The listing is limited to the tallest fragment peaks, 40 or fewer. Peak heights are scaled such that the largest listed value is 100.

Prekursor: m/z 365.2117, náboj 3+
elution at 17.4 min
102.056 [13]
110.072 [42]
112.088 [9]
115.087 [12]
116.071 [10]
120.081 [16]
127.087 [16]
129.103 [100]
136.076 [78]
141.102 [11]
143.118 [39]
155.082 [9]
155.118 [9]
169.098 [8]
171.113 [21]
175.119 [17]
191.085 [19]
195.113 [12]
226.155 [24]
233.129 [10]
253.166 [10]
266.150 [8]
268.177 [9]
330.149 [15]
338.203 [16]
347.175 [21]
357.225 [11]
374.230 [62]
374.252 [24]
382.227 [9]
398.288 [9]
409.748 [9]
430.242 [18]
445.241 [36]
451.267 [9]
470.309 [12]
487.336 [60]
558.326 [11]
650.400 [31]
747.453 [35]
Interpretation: KM(ox)APYIRKA
Confidence in the match: high, 99%
Modifications: oxidation on M2
Formula: C49H84N14O12S
Calculated monoisotopic mass: 1092.6114 Da
Mass error: +1.7 ppm
Matched intensity: 45%
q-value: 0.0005
Neutral mass: 1092.613 Da
Termini: one end was not made by the enzyme
Residues whose order the peaks leave open: K1-M2, R7-A9
Annotated peaks:
102.056 [13] "?"
110.072 [42] "?"
112.088 [9] "imm. R-17"
115.087 [12] "?"
116.071 [10] "?"
120.081 [16] "?"
127.087 [16] "?"
129.103 [100] "?"
136.076 [78] "imm. Y"
141.102 [11] "AP-28 internal"
143.118 [39] "?"
155.082 [9] "?"
155.118 [9] "?"
169.098 [8] "AP internal"
171.113 [21] "?"
175.119 [17] "?"
191.085 [19] "?"
195.113 [12] "?"
226.155 [24] "?"
233.129 [10] "?"
253.166 [10] "?"
266.150 [8] "?"
268.177 [9] "?"
330.149 [15] "b3-17"
338.203 [16] "?"
347.175 [21] "b3"
357.225 [11] "y3-17"
374.230 [62] "y6(2+)"
374.252 [24] "y3"
382.227 [9] "?"
398.288 [9] "IRK internal"
409.748 [9] "y7(2+)"
430.242 [18] "?"
445.241 [36] "?"
451.267 [9] "?"
470.309 [12] "y4-17"
487.336 [60] "y4"
558.326 [11] "?"
650.400 [31] "y5"
747.453 [35] "y6"

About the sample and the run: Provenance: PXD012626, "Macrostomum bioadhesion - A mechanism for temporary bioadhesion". The sample derives from Macrostomum lignano. The sample: strain: DV1; material: tail tissue; extract: deglycosylated. Proteins were digested with Lys-N. The mass spectrometer used was Q Exactive, with HCD as the fragmentation method.